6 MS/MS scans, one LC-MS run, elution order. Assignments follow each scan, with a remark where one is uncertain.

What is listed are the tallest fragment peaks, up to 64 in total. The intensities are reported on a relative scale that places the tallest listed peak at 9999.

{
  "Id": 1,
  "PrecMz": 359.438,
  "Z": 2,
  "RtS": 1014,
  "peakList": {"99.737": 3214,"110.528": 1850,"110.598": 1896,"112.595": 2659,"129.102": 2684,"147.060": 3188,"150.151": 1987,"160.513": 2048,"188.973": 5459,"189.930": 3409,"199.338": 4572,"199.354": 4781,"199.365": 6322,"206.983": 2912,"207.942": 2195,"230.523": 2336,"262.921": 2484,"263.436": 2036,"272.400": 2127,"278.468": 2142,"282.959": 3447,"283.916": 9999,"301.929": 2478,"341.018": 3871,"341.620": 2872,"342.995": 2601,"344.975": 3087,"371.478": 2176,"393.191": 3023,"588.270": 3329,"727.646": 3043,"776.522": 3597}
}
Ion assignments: no assignments
Call: not identified

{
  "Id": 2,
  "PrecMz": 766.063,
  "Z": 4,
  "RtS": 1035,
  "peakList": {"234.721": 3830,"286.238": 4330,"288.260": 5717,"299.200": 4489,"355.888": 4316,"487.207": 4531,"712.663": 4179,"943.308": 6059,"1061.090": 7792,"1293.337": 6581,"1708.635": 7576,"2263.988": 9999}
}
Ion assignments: no assignments
Call: unknown

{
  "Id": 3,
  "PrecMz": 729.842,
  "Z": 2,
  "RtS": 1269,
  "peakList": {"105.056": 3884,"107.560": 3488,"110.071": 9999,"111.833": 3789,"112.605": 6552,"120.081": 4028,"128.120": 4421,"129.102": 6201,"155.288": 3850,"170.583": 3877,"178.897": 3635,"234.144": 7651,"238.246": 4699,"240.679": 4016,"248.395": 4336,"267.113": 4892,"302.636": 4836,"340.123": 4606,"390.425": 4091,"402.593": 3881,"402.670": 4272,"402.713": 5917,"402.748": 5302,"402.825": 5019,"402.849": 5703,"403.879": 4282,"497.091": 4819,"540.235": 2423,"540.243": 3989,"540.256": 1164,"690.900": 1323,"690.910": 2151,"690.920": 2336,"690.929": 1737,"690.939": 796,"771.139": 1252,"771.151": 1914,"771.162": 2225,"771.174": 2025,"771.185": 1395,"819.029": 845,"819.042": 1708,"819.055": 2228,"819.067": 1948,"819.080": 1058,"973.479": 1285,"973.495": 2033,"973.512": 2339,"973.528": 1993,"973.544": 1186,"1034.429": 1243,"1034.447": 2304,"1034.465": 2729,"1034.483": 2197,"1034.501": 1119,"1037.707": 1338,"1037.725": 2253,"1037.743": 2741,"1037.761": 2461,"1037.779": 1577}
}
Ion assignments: 234.144 y2, 1034.483 y9, 540.243 b5, 129.102 y1-H2O, 110.071 immonium H
Call: SISHDLSNQNESK (prob. 0.60); or something unlisted (prob. 0.40)

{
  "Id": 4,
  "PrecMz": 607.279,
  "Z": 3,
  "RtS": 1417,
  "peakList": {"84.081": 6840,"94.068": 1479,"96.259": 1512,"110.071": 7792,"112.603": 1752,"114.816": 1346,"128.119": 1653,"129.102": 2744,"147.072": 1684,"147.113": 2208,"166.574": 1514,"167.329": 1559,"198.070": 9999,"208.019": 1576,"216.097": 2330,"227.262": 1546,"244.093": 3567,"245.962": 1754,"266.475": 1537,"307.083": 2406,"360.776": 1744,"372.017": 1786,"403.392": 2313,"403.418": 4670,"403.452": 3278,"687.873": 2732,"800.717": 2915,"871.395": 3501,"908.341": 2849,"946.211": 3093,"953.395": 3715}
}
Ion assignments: no assignments
Call: none found

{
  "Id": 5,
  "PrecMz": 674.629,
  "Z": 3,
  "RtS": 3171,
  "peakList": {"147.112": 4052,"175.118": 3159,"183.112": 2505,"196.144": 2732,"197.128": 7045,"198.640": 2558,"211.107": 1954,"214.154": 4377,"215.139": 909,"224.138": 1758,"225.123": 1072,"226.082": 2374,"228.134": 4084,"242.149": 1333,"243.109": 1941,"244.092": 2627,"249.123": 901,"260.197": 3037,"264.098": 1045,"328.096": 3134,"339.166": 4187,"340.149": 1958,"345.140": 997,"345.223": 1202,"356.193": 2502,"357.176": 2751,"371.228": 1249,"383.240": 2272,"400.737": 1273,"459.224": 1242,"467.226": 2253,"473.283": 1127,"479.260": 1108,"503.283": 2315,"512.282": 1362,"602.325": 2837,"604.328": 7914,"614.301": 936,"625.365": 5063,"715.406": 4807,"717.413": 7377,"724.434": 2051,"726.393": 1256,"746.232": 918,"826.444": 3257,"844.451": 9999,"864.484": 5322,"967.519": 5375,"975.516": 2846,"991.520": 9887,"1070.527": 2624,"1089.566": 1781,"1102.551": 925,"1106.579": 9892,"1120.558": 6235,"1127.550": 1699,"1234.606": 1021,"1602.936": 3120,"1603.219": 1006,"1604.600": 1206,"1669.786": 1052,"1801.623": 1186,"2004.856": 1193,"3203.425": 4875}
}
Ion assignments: 147.112 y1, 383.240 y3, 512.282 y4, 625.365 y5, 724.434 y6, 967.519 y8, 1127.550 y9
Call: ESM(ox)TSDDLC(cam)NEVLEHVK (prob. 0.90)
Modified residues: oxidation on M3 and carbamidomethylation on C9
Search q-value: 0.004
Residues whose order the peaks leave open: E1-L8, N10-E11, H15-V16
Probably co-isolated: QLNQFLTNEIK, 2+, precursor 674.37. Ions: 242.149 b2, 260.197 y2, 356.193 b3, 503.283 y4, 604.328 y5, 717.413 y6, 864.484 y7, 1106.579 y9

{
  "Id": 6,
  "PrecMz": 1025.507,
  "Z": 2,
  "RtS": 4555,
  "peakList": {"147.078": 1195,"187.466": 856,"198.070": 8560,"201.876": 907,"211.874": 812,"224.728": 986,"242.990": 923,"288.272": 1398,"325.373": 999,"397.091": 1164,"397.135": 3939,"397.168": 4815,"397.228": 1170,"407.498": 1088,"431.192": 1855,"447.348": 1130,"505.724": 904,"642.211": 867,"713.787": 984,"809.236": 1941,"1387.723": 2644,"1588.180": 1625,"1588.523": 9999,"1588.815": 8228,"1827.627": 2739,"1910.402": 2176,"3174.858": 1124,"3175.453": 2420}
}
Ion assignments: no assignments
Call: none found

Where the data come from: Species sampled: Schistosoma mansoni. Sample conditions: material: esophageal fragment of adult worm; time: adult, 45 days after mouse infection. Enzyme used for proteolysis: trypsin. Instrument used: Q Exactive HF.